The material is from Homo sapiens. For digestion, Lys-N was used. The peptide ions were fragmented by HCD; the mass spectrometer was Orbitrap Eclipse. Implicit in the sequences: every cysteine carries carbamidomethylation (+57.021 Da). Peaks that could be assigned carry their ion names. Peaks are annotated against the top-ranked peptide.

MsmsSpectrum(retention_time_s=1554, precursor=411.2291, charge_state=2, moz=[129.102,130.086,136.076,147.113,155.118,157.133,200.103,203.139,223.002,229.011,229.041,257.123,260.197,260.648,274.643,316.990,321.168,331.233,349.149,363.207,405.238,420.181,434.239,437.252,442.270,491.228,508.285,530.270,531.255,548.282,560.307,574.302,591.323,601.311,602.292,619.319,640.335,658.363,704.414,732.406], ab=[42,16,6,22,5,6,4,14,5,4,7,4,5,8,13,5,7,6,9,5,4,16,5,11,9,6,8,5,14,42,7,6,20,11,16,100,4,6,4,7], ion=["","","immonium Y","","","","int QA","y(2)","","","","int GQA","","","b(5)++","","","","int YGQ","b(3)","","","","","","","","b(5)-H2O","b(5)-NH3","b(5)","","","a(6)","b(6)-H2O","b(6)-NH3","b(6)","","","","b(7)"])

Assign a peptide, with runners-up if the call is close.
KAYGQALA
Reliability: 98%

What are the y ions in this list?
y2.

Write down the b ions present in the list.
b3, b5, b6 and b7.